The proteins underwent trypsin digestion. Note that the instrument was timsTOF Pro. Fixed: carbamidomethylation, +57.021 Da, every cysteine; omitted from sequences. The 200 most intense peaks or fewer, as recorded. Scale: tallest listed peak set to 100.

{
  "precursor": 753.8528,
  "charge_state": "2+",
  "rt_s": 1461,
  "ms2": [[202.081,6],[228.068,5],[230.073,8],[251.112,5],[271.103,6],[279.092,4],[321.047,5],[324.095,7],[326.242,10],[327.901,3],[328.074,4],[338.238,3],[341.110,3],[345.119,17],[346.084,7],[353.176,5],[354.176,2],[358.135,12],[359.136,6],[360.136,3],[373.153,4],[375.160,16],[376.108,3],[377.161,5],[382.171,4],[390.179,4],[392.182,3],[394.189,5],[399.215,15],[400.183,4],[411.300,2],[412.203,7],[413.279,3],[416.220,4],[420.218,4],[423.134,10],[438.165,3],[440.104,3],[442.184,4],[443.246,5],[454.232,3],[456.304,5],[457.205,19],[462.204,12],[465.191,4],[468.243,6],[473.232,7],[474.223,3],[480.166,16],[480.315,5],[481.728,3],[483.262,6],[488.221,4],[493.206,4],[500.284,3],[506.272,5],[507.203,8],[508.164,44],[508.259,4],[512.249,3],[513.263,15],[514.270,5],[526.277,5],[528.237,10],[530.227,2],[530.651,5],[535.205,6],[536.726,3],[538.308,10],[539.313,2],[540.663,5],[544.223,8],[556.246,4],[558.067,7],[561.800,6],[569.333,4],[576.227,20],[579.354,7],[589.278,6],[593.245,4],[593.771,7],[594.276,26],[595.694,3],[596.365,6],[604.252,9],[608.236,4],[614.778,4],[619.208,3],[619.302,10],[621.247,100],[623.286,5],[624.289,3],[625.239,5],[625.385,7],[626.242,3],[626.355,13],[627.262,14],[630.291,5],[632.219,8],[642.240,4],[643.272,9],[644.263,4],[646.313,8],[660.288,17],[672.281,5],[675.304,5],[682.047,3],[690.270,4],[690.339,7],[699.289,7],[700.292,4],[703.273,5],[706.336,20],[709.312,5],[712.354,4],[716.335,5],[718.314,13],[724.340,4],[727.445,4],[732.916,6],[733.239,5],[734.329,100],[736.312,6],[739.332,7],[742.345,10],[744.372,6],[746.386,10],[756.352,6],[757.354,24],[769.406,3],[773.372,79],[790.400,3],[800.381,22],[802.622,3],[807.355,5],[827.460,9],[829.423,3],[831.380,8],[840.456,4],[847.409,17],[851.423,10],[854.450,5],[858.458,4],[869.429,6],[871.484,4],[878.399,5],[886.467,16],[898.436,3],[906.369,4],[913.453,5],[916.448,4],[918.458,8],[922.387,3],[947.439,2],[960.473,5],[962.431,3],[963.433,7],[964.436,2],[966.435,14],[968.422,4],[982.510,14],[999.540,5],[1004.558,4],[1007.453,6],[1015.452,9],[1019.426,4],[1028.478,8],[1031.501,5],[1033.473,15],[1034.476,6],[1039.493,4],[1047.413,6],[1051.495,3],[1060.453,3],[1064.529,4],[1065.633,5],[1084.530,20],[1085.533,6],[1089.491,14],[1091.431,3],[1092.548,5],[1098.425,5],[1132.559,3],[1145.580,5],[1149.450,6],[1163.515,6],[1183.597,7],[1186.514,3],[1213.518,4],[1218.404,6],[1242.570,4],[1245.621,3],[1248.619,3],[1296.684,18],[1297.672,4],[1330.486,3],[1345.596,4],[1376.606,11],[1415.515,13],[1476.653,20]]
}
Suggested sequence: NDDYLILDAVNNQ
Reliability: 99%
Modified residues: none | Molecular formula: C64H99N17O25 | Calculated monoisotopic mass: 1505.6998 Da | Precursor error: -5.8 ppm | Measured neutral mass: 1505.691 Da
Ions assigned: 375.160 is y3 +NNQ; 474.223 is y4 +V; 660.288 is y6 +DA; 773.372 is y7 +L; 999.540 is y9 +LI; 230.073 is b2 +ND; 508.164 is b4 +DY; 621.247 is b5 +L; 734.329 is b6 +I; 847.409 is b7 +L; 962.431 is b8 +D; 1033.473 is b9 +A; 358.135 is y3-NH3; 457.205 is y4-NH3; 528.237 is y5-NH3; 756.352 is y7-NH3; 869.429 is y8-NH3; 982.510 is y9-NH3; 1145.580 is y10-NH3; 328.074 is b3-NH3; 1015.452 is b9-H2O; 202.081 is a2; 480.166 is a4; 706.336 is a6; 507.203 is int DDYL; 359.136 is y3-NH3 isotope; 360.136 is y3-NH3 2nd isotope; 1034.476 is b9 isotope